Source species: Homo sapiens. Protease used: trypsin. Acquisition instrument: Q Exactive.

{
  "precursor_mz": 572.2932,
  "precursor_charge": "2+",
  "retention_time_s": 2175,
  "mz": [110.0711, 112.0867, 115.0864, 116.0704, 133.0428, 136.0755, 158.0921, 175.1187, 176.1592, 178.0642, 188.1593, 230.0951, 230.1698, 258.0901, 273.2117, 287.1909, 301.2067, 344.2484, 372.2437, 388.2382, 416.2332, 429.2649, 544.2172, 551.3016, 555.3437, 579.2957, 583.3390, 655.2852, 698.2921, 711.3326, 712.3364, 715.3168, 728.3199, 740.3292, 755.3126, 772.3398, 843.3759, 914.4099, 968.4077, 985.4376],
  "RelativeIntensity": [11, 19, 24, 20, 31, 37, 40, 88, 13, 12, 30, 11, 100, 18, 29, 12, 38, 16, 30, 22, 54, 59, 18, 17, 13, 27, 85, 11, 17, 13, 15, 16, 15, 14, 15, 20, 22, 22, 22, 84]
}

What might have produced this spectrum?
(+229.16)-AAGPGPC(+57.02)ER (0.99)

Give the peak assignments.
whole tag	230.1698
y1	175.1187
b5	583.3390
b3	429.2649
y1-NH3	158.0921
b1	301.2067
imm. C(cam)	133.0428
b2	372.2437
a1	273.2117
y8	843.3759
y7	772.3398
imm. R-NH3	112.0867
y4-NH3	544.2172
PC(+57.02) internal	258.0901
y6-NH3	698.2921
y6	715.3168
a2	344.2484
y7-NH3	755.3126
a5	555.3437
PC(+57.02)-CO internal	230.0951

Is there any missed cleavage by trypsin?
None present.

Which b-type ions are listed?
b1, b2, b3 and b5.

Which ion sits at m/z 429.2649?
m/z 429.2649 = b3; the first 3 residues (AAG), charge 1+.

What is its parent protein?
Sequestosome-1 (SQSTM1, Q13501), residues 38 to 46.